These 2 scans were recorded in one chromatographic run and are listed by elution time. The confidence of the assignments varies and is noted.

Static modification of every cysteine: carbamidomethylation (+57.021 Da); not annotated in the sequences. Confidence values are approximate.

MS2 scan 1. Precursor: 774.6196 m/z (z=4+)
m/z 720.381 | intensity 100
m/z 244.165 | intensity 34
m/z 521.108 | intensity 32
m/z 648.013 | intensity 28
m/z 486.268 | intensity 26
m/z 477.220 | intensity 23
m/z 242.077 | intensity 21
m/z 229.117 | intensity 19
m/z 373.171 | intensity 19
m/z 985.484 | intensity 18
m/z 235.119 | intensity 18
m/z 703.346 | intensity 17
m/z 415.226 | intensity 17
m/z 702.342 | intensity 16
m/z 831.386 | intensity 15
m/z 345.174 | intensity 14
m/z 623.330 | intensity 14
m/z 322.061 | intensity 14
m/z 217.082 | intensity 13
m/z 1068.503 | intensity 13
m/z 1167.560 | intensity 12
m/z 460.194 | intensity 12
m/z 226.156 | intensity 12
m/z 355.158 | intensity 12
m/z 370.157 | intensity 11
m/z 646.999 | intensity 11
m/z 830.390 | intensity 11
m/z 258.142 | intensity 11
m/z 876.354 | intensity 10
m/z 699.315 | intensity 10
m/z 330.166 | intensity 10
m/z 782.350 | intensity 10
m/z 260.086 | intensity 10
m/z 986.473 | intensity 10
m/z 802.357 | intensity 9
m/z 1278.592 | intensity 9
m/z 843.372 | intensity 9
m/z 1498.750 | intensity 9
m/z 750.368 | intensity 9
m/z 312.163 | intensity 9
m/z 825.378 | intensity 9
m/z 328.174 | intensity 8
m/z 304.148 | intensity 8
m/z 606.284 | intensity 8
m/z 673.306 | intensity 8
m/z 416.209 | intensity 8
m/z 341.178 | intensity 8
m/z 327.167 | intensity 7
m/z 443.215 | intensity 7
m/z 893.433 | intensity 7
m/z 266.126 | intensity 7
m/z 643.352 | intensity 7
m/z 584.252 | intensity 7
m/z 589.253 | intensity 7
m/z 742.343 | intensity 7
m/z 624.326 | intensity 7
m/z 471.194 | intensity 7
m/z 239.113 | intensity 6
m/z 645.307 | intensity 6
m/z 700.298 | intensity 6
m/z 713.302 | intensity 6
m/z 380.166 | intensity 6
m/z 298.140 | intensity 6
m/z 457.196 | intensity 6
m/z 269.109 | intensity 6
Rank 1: TVLDSGISELM[+15.9949]THMWFVM[+15.9949]HQPHAGNPK
Confidence: 35%
Also possible: TVLDSGISELMTHM[+15.9949]WFVM[+15.9949]HQPHAGNPK 35%; TVLDSGISELM[+15.9949]THM[+15.9949]WFVMHQPHAGNPK 15%
Peak annotations (first sequence): 244.17 is y2+ | 415.23 is y4+ | 486.27 is y5+ | 623.33 is y6+ | 312.16 is y6++ | 720.38 is y7+ | 985.48 is y9+ | 645.31 is y16+++ | 226.16 is y2-H2O+ | 341.18 is y3-NH3+ | 703.35 is y7-NH3+ | 416.21 is y8-NH3++ | 242.08 is DSG-H2O internal | 258.14 is SGI internal | 260.09 is DSG internal | 266.13 is HAG internal | 330.17 is ISE internal | 345.17 is SGIS internal | 370.16 is THM internal | 373.17 is LDSG internal | 380.17 is HAGN internal | 477.22 is PHAGN internal

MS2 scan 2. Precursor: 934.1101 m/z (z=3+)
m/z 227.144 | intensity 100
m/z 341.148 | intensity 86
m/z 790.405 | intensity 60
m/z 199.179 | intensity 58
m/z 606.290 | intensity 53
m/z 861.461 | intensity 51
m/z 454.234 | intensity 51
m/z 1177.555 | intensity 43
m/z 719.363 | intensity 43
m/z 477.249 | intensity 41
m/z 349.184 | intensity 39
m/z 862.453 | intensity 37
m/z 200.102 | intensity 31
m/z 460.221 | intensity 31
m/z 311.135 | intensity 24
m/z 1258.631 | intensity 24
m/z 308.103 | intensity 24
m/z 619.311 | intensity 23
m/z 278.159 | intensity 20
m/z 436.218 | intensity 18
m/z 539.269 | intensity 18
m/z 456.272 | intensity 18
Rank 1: ILLDNYCFPENLMGMQAAIEQAMK
Confidence: 90%
Also possible: nothing close
Mods: only the fixed ones
Molecular formula: C122H194N30O37S4
Theoretical neutral mass: 2799.3104 Da
Mass error: -0.7 ppm
Intensity explained: 55%
Peak annotations: 278.16 is y2+ | 349.18 is y3+ | 477.25 is y4+ | 606.29 is y5+ | 719.36 is y6+ | 790.41 is y7+ | 861.46 is y8+ | 1177.56 is y11+ | 460.22 is y4-NH3+ | 199.18 is a2+ | 200.10 is QA internal | 308.10 is CF internal

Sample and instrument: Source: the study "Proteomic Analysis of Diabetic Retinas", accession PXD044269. Taxonomy: Mus musculus. The study asks how diabetes changes the retinal proteome and O-glycoproteome in mice. Retinas from streptozotocin-induced diabetic and vehicle-treated control mice were taken 12 weeks after injection and analysed by global GeLC-MS/MS proteomics, with a separate O-glycan enriched workflow. Recorded for this sample: strain: C57BL/6J; material: retina; extract: global proteome (no glycan enrichment). Digestion of the proteins employed trypsin. The mass spectrometer used for acquisition was LTQ Orbitrap Velos.